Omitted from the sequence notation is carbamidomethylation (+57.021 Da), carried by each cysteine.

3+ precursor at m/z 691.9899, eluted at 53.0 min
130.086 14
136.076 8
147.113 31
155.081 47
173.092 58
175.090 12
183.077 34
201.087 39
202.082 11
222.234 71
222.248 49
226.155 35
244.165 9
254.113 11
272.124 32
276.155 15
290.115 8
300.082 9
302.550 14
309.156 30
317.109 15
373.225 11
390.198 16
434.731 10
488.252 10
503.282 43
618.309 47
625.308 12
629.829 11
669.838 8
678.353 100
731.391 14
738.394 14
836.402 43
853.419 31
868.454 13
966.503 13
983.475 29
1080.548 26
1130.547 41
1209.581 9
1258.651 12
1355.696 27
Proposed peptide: EAAMSNDPKFDHIDINEK
Estimated probability: 99%
Modified residues: none; Chemical formula: C88H136N24O32S; Precursor mass error: +0.3 ppm; Matched intensity: 70%; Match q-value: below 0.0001; Protein match: 97 kDa heat shock protein (KK1_031484, A0A151RWH6); Protein positions: 708-725; Taxon: Cajanus cajan; Neutral mass: 2072.948 Da; Stretches of unproven order: E1-A2, S5-D7
Interpreted peaks:
mz,ion
678.35,y11(2+)
173.09,a2
618.31,y5
836.40,y14(2+)
503.28,y4
1130.55,y9
201.09,b2
226.16,int PK
183.08,b2-H2O
272.12,b3
147.11,y1
983.48,y8
1355.70,y11
390.20,y3
317.11,int SND
276.16,y2
731.39,y6
130.09,y1-NH3
738.39,int PKFDHI
868.45,y7
625.31,int PKFDH
1258.65,y10
629.83,y10(2+)
254.11,b3-H2O
202.08,int SN
373.23,int PKF
488.25,int DPKF
434.73,y7(2+)
669.84,y11-NH3(2+)
290.12,int AMS

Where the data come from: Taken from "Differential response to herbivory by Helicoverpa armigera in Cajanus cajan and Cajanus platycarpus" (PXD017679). Sample species: Cajanus cajan. Protease for the digest: trypsin. The spectra were recorded on Q Exactive HF.